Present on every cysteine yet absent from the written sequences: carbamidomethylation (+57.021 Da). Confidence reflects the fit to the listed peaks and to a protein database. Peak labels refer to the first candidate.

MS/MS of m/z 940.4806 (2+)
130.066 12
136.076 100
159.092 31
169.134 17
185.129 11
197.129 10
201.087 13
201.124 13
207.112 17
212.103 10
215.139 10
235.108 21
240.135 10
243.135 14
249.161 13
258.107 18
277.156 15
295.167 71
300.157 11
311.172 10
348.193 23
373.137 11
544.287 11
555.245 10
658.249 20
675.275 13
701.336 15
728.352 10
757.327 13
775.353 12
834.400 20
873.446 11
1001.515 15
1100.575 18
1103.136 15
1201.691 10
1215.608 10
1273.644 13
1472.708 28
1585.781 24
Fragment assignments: 136.076 = imm. Y, 159.092 = imm. W, 185.129 = int. AI, 201.087 = int. EA, 201.124 = int. SL, 215.139 = int. LE-CO, 240.135 = b2-NH3, 243.135 = int. LE, 258.107 = int. EQ, 277.156 = y2-H2O, 295.167 = y2, 348.193 = int. AIY, 373.137 = int. DGEA, 544.287 = b4, 701.336 = b12²⁺, 728.352 = b13-NH3²⁺, 873.446 = b7, 1001.515 = b8, 1100.575 = b9, 1215.608 = b10, 1472.708 = b13, 1585.781 = b14
Sequences that fit: {"KQTWSLEQVDGEAIYL": "99%"}
PTMs: none; Calculated monoisotopic mass: 1878.9363 Da; Mass error: +5.5 ppm; Bonds covered: 8 of 15; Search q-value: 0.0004; Organism: Nematostella vectensis; Observed mass: 1878.947 Da; Order not fixed by the main ion series: K1-W4, S5-E7, G11-E12, Y15-L16

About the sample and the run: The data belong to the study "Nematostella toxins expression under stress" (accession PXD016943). Species: Nematostella vectensis. Sample details: material: whole polyps (3 females pooled); strain: North Carolina population; treatment: control (20 °C, normal conditions). The proteins had been digested by trypsin. Instrument and fragmentation method: Q Exactive, HCD.